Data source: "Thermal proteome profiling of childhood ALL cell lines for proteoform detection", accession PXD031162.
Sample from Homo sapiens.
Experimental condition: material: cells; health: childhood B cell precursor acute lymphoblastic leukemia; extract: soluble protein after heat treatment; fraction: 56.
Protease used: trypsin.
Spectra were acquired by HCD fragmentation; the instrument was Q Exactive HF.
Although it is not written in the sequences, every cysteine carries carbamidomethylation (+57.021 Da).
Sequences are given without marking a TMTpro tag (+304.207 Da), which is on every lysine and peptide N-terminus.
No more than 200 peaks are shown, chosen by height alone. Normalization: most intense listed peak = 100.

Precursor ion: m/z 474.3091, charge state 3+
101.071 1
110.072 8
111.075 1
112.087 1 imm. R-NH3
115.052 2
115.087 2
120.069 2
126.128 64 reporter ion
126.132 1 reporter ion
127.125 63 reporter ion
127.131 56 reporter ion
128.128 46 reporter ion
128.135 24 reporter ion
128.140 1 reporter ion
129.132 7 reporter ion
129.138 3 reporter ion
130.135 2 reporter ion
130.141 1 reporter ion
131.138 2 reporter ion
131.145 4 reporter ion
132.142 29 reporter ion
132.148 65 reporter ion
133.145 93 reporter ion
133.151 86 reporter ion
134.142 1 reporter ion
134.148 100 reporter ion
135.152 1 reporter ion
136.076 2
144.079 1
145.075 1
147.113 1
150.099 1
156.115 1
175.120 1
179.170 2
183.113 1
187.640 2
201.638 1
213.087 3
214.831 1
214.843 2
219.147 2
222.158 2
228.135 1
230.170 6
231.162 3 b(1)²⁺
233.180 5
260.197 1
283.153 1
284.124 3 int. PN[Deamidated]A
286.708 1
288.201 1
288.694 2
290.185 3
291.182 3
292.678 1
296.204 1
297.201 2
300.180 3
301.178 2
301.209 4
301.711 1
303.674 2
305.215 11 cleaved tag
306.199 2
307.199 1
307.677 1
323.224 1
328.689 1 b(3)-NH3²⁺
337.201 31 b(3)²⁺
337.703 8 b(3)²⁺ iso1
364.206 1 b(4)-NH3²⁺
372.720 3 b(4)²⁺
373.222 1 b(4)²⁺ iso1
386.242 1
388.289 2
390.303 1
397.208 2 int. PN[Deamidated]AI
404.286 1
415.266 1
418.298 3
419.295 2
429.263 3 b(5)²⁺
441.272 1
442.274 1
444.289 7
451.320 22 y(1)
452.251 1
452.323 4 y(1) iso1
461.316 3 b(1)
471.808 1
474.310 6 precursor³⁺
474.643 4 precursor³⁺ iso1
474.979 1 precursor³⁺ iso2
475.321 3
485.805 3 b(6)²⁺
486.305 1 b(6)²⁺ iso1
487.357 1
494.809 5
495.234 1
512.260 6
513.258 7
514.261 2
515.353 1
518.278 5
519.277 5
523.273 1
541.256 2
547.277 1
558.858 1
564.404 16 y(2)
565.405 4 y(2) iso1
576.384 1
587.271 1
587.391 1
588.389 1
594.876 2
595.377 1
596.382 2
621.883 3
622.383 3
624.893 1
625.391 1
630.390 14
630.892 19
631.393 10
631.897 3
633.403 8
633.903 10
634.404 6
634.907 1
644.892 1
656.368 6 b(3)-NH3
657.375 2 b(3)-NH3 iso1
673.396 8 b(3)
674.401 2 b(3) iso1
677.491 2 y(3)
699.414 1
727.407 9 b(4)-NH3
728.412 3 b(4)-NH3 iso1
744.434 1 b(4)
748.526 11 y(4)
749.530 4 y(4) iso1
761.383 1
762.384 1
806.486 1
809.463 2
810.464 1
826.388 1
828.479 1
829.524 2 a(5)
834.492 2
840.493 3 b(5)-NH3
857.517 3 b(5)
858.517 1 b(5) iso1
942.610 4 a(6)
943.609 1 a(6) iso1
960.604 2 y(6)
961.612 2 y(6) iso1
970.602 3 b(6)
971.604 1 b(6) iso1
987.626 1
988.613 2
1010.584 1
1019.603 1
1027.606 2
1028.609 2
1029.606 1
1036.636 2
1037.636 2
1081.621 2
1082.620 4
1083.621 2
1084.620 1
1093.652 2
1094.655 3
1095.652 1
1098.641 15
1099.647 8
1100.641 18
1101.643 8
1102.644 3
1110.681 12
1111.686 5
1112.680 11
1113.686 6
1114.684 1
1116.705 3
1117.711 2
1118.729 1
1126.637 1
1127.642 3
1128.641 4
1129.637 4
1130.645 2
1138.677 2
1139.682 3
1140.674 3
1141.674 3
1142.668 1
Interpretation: RPN[Deamidated]AILK (confidence 0.95)
Modified residues: deamidation on N3
Molecular formula: C52[13C]14H115N13[15N]4O16
Calculated mass: 1419.9059 Da
Error: -0.3 ppm
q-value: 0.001
Protein match: MAP kinase-activated protein kinase 2 (MAPKAPK2, P49137)
Residues: 198-204
Taxon: Homo sapiens
Neutral mass: 1419.905 Da
Order not fixed by the main ion series: P2-N3